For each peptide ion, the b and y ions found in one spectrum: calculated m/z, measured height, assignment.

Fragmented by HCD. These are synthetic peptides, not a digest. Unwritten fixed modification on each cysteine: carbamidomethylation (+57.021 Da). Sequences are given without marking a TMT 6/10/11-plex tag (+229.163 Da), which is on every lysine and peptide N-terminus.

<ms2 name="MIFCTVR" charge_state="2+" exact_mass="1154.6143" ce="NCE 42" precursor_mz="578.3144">
<mzs>175.119 274.187 361.211 375.235 474.295 535.266 621.363 682.334 781.394 795.418 882.442</mzs>
<intensities>10000 1500 5801 900 7798 700 4600 1300 2400 1500 1000</intensities>
<label>"y1" "y2" "b1" "y3" "b2" "y4" "b3" "y5" "b4" "y6" "b5"</label>
</ms2>

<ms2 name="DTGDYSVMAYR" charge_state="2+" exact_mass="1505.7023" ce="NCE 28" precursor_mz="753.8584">
<mzs>175.119 338.182 345.197 446.245 540.260 618.293 781.357 868.389 889.424 967.457 1061.472 1098.497 1162.520 1169.535 1332.598</mzs>
<intensities>3601 700 3501 1100 700 10000 500 1400 8101 2800 1300 1899 2900 2100 1400</intensities>
<label>"y1" "y2" "b1" "b2" "y4" "b4" "b5" "b6" "y7" "b7" "y9" "b8" "y10" "b9" "b10"</label>
</ms2>

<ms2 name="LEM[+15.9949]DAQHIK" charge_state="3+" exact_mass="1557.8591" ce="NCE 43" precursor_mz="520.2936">
<mzs>313.713 343.254 376.276 413.261 472.297 489.360 619.332 626.419 734.359 805.396 933.455</mzs>
<intensities>2600 1600 10000 200 2300 6602 200 1600 1300 400 300</intensities>
<label>"y3(2+)" "b1" "y1" "y5(2+)" "b2" "y2" "b3" "y3" "b4" "b5" "b6"</label>
</ms2>

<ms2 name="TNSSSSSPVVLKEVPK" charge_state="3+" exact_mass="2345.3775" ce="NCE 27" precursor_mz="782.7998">
<mzs>331.218 376.276 445.261 473.328 529.852 532.293 572.397 586.394 619.325 635.929 701.440 706.357 733.989 793.389 821.021 823.480 864.537 880.421 888.001 908.053 937.535 951.569 1008.591 1076.542 1171.781 1175.611 1288.695</mzs>
<intensities>1200 800 600 10000 1700 400 1899 2600 500 2200 1700 400 1600 200 500 3401 600 800 3501 400 5801 500 900 600 300 400 200</intensities>
<label>"b1" "y1" "b2" "y2" "y5(2+)" "b3" "y3" "y6(2+)" "b4" "y7(2+)" "y4" "b5" "y9(2+)" "b6" "y11(2+)" "b12(2+)" "y12(2+)" "b7" "b13(2+)" "y13(2+)" "b14(2+)" "y14(2+)" "y15(2+)" "b9" "y6" "b10" "b11"</label>
</ms2>

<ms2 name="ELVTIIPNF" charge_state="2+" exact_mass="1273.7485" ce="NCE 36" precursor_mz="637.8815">
<mzs>166.086 280.129 359.213 377.182 472.297 571.365 672.413 785.497 898.581</mzs>
<intensities>300 1899 900 4099 1899 3101 10000 7100 2700</intensities>
<label>"y1" "y2" "b1" "y3" "b2" "b3" "b4" "b5" "b6"</label>
</ms2>

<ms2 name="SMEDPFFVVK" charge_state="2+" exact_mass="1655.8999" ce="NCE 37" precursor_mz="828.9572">
<mzs>317.202 376.276 448.243 475.344 574.413 577.285 692.312 721.481 789.365 868.549 936.433 965.602 1080.629 1083.502 1182.570 1209.672 1281.639 1340.712</mzs>
<intensities>1600 3601 1000 2300 1500 1600 10000 1200 500 300 1400 4399 400 1500 1000 200 500 100</intensities>
<label>"b1" "y1" "b2" "y2" "y3" "b3" "b4" "y4" "b5" "y5" "b6" "y6" "y7" "b7" "b8" "y8" "b9" "y9"</label>
</ms2>

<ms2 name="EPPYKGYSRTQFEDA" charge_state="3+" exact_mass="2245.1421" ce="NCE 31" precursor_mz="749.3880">
<mzs>205.082 359.213 456.266 481.193 537.323 565.834 647.366 690.882 765.891 768.932 866.400 883.486 895.949 944.476 1021.541 1173.517</mzs>
<intensities>714 10000 536 179 1607 536 893 536 357 179 357 179 536 6783 179 179</intensities>
<label>"y2" "b1" "b2" "y4" "b5(2+)" "b6(2+)" "b7(2+)" "b8(2+)" "y11(2+)" "b9(2+)" "y7" "b11(2+)" "y13(2+)" "y14(2+)" "b13(2+)" "y10"</label>
</ms2>

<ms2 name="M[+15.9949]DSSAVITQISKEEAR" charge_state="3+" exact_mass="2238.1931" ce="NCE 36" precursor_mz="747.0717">
<mzs>175.119 246.156 375.199 377.206 431.253 474.769 492.233 504.241 531.311 595.341 645.864 666.297 702.406 737.334 751.941 787.459 830.975 836.402 861.499 874.491 932.005 933.008 948.531 949.486 997.529 1033.048 1061.615 1178.592 1189.674 1290.721 1403.806 1502.874</mzs>
<intensities>3965 10000 1897 345 345 1379 1207 1207 1035 1897 3621 517 3276 4312 2069 2069 2759 4827 862 6724 5171 1207 4656 1897 1724 1379 2413 517 2069 4656 2069 1207</intensities>
<label>"y1" "y2" "y3" "b1" "y5(2+)" "y6(2+)" "b2" "y4" "y7(2+)" "y8(2+)" "y9(2+)" "b4" "y10(2+)" "b5" "y11(2+)" "y12(2+)" "y13(2+)" "b6" "y5" "y14(2+)" "y15(2+)" "b13(2+)" "y6" "b7" "b14(2+)" "b15(2+)" "y7" "b9" "y8" "y9" "y10" "y11"</label>
</ms2>

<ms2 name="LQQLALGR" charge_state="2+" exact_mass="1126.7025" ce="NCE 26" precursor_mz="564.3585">
<mzs>175.119 232.140 343.254 345.224 416.262 471.313 529.346 599.371 657.404 712.456 783.493 785.463 896.577 953.598</mzs>
<intensities>7900 1899 9902 1300 2200 3201 2300 4299 2700 4700 10000 9102 6602 5498</intensities>
<label>"y1" "y2" "b1" "y3" "y4" "b2" "y5" "b3" "y6" "b4" "b5" "y7" "b6" "b7"</label>
</ms2>

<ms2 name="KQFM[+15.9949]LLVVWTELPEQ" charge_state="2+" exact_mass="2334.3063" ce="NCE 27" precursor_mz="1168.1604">
<mzs>147.076 276.119 373.172 486.256 587.428 615.298 667.917 716.346 717.451 810.491 861.015 862.555 902.425 925.536 982.078 1001.494 1009.591 1095.126 1122.675 1235.759 1334.827 1433.896 1619.975 1721.022 1850.065 1963.149</mzs>
<intensities>700 200 10000 1899 200 200 2100 300 4800 2200 2000 100 900 9502 9800 200 200 1100 200 500 1300 1600 300 100 300 500</intensities>
<label>"y1" "y2" "y3" "y4" "b1" "y5" "b7(2+)" "y6" "b8(2+)" "b9(2+)" "b10(2+)" "b3" "y7" "b11(2+)" "b12(2+)" "y8" "b4" "b14(2+)" "b5" "b6" "b7" "b8" "b9" "b10" "b11" "b12"</label>
</ms2>

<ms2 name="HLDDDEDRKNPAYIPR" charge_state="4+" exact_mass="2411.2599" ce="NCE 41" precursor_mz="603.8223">
<mzs>175.119 184.118 272.172 298.174 355.687 358.708 367.229 385.256 413.201 448.608 480.313 486.951 529.965 548.319 566.293 568.307 594.359 595.340 606.650 619.356 622.323 644.992 672.409 676.678 682.687 710.367 714.372 716.409 746.723 794.444 825.394 830.452 851.957 909.471 954.437 966.984 1023.526 1069.464</mzs>
<intensities>10000 800 4700 1400 1000 1000 5698 1400 1000 3601 1200 2200 3999 3401 1100 2600 2700 5000 2000 3899 3000 1100 1200 1801 1100 4800 2400 5801 1500 900 4199 2600 1100 1100 1200 900 1801 1400</intensities>
<label>"y1" "b1(2+)" "y2" "b3(2+)" "b4(2+)" "y6(2+)" "b1" "y3" "b5(2+)" "y9(3+)" "b2" "y10(3+)" "y11(3+)" "y4" "b10(3+)" "y12(3+)" "y8(2+)" "b3" "y13(3+)" "y5" "b12(3+)" "y14(3+)" "y9(2+)" "b13(3+)" "y15(3+)" "b4" "b14(3+)" "y6" "b15(3+)" "y11(2+)" "b5" "y7" "y12(2+)" "y13(2+)" "b6" "y14(2+)" "y15(2+)" "b7"</label>
</ms2>